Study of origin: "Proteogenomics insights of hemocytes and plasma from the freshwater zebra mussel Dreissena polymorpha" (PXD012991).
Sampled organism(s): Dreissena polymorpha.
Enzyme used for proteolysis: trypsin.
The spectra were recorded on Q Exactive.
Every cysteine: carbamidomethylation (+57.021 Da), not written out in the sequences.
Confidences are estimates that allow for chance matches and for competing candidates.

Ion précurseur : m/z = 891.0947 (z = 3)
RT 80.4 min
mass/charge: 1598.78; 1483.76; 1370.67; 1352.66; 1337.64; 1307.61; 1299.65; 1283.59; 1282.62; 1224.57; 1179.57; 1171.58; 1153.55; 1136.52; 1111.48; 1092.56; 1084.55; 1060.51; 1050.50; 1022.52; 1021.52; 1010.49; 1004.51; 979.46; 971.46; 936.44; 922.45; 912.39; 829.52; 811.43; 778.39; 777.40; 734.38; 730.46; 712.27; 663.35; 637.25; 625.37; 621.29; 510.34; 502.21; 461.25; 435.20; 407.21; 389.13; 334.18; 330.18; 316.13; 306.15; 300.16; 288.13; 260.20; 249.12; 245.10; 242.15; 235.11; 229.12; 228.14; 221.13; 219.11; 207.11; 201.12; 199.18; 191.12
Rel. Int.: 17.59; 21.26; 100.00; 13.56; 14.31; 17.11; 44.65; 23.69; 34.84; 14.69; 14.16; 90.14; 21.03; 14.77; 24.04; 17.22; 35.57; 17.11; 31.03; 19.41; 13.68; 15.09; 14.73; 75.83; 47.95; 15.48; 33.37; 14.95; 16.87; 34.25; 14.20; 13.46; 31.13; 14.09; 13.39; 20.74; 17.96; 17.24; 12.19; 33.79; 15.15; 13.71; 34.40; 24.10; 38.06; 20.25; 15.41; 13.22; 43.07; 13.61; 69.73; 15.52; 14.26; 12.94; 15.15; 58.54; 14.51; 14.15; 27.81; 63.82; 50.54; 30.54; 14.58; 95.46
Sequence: AFSFVTFSDADIAQSLCGEDHIIK (very strong, 99%)
Matched intensity: 63% | Backbone bonds with an ion: 15 of 23 | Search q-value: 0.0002 | From protein: TAR DNA-binding protein 43 (DPMN_124095, A0A9D4JTI7) | Position in protein: 233-256
Fragment matches:
y2+	260.20
y4+	510.34
y5+	625.37
y7+	811.43
y8+	971.46
y9+	1084.55
y10+	1171.58
y11+	1299.65
y12+	1370.67
y13+	1483.76
y14+	1598.78
y17++	936.44
y19++	1060.51
b2+	219.11
b3+	306.15
y11-NH3+	1282.62
y12-H2O+	1352.66
b3-H2O+	288.13
b4-H2O+	435.20
b12-H2O+	1283.59
a2+	191.12
internal VT	201.12
internal FS-CO	207.11
internal TF-CO	221.13
internal DI	229.12
internal FS	235.11
internal TF	249.12
internal SFV	334.18
internal SDAD	389.13